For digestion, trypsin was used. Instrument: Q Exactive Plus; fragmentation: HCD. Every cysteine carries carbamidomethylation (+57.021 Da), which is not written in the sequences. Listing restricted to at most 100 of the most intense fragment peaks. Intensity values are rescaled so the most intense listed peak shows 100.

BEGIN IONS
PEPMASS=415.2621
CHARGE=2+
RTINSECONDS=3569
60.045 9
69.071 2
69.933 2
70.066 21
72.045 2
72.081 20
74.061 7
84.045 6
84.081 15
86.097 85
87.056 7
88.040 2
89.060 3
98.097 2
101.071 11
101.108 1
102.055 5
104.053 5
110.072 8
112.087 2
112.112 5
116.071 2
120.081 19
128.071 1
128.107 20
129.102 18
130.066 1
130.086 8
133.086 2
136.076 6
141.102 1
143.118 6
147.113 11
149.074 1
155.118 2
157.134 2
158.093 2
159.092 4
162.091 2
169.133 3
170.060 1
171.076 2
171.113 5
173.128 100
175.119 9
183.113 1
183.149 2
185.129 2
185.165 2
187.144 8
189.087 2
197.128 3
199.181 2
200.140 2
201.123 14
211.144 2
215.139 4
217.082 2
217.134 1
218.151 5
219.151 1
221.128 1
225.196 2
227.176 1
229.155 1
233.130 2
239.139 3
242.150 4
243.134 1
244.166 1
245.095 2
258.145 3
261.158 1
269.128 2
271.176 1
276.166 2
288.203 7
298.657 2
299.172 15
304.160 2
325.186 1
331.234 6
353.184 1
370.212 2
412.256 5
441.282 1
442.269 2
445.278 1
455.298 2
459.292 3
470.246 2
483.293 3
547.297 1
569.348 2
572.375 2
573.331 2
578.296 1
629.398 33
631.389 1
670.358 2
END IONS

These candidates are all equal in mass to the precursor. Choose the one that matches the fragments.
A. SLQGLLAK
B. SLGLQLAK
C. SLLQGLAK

Answer: B, SLGLQLAK.

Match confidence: secure, 99%
Marked peaks:
* 147.113 = y1 +K
* 218.151 = y2 +A
* 331.234 = y3 +L
* 459.292 = y4 +Q
* 572.375 = y5 +L
* 629.398 = y6 +G
* 201.123 = b2 +SL
* 258.145 = b3 +G
* 129.102 = y1-H2O
* 130.086 = y1-NH3
* 200.140 = y2-H2O
* 441.282 = y4-H2O
* 442.269 = y4-NH3
* 183.113 = b2-H2O
* 60.045 = a1
* 173.128 = a2
* 143.118 = internal LG-CO
* 157.134 = internal LA-CO
* 171.113 = internal LG
* 185.129 = internal LA
* 242.150 = internal LQ
* 299.172 = internal GLQ
* 412.256 = internal LGLQ
* 84.045 = imm. Q-NH3
* 84.081 = imm. K-NH3
* 86.097 = imm. L/I
* 101.071 = imm. Q
* 101.108 = imm. K